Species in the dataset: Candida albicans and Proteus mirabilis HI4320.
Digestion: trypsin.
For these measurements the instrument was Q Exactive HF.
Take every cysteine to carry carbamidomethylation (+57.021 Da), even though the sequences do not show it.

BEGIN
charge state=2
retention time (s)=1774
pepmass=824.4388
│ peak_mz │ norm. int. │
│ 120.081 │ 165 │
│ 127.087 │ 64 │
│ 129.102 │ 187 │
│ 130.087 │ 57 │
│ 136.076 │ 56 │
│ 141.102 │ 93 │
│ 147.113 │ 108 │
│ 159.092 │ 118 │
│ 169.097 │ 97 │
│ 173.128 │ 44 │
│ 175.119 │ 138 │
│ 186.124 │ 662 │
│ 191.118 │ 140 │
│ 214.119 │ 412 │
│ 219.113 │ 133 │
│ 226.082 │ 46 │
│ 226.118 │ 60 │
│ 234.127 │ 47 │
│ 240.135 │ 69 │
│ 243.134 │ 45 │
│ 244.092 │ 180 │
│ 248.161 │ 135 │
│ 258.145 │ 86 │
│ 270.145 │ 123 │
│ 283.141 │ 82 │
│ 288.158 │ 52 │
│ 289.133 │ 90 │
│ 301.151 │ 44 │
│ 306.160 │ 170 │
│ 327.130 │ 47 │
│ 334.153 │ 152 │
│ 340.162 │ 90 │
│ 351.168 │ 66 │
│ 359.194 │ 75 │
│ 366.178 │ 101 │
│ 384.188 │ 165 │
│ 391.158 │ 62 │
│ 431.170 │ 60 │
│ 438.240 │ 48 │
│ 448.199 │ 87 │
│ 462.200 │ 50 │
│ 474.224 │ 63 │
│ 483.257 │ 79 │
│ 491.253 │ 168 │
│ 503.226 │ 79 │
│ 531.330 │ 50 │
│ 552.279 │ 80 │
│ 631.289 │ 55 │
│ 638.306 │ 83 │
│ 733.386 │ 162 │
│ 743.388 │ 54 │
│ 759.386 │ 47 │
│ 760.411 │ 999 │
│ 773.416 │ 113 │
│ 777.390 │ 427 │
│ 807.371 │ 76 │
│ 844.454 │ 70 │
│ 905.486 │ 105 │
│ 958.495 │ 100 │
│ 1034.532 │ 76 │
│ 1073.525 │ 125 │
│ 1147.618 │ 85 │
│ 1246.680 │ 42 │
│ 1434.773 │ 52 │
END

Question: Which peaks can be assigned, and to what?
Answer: 147.11 -> y1; 438.24 -> y3; 552.28 -> y4; 777.39 -> y6; 905.49 -> y7; 1034.53 -> y8; 1147.62 -> y9; 1246.68 -> y10; 1434.77 -> y12; 214.12 -> b2; 301.15 -> b3; 743.39 -> b7; 129.10 -> y1-18; 130.09 -> y1-17; 258.15 -> y2-17; 283.14 -> b3-18; 384.19 -> b4-18; 483.26 -> b5-18; 186.12 -> a2; 270.15 -> int(VST-18); 288.16 -> int(VST); 340.16 -> int(PQN); 503.23 -> int(PQNY); 631.29 -> int(PQNYQ); 136.08 -> immonium Y

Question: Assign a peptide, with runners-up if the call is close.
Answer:
#1 NVSTVLEKPQNYQK	99%

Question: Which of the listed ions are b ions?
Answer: b2, b3 and b7.

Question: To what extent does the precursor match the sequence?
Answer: The theoretical m/z is 824.4387, which gives an error of +0.2 ppm.

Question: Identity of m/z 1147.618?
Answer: m/z 1147.618, ion y9, the last 9 residues (LEKPQNYQK), charge 1+.

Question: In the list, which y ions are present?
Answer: y1, y3, y4, y6, y7, y8, y9, y10 and y12.